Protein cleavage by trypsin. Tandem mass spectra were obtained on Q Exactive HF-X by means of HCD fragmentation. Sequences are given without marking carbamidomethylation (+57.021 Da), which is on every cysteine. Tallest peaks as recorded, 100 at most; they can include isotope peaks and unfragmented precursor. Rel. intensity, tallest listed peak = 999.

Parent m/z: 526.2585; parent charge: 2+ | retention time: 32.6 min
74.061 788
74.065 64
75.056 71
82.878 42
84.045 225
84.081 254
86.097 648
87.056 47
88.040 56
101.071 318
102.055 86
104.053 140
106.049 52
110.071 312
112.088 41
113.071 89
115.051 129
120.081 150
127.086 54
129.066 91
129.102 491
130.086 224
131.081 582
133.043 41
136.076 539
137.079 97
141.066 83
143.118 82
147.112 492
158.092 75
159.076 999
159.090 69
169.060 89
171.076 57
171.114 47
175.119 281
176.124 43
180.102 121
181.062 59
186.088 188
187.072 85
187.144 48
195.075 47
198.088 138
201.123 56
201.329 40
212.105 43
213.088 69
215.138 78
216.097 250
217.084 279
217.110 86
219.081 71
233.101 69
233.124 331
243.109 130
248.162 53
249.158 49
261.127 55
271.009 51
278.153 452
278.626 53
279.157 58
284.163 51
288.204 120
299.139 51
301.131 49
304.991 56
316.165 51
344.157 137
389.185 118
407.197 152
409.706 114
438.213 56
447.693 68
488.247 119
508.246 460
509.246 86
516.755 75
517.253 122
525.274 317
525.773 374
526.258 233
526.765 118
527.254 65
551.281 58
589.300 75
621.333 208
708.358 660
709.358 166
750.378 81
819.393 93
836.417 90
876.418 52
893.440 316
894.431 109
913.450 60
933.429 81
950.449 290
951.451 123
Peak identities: 74.06: a1, 84.05: imm E-H2O, 84.08: imm K-NH3, 86.10: imm L/I, 87.06: int. GG-CO, 101.07: imm Q, 102.06: imm E, 104.05: imm M, 115.05: int. GG, 129.10: y1-H2O, 130.09: y1-NH3, 131.08: a2, 141.07: b2-H2O, 147.11: y1, 158.09: int. GQ-CO, 159.08: b2, 186.09: int. GQ, 187.14: int. LT-CO, 198.09: b3-H2O, 201.12: int. SL, 215.14: int. LT, 216.10: b3, 243.11: int. GGQ, 261.13: y2-NH3, 278.15: y2, 279.16: y2 M+1, 344.16: b4, 389.19: y3-H2O, 407.20: y3, 409.71: y7-H2O^2, 438.21: y8-H2O^2, 508.25: y4, 509.25: y4 M+1, 517.25: precursor-H2O^2, 526.26: precursor^2, 526.77: precursor^2 M+1, 621.33: y5, 708.36: y6, 709.36: y6 M+1, 819.39: y7-NH3, 836.42: y7, 876.42: y8-NH3, 893.44: y8, 933.43: y9-NH3
Leading candidate: TGGQSLTEMK, 0.99
Modified residues: none; Chemical formula: C42H74N12O17S; Calculated mass: 1050.5016 Da; Share of listed intensity explained: 63%; Cleavages seen: 8 of 9; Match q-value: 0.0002; Measured neutral mass: 1050.502 Da; Order not shown by the fragments: T1-G2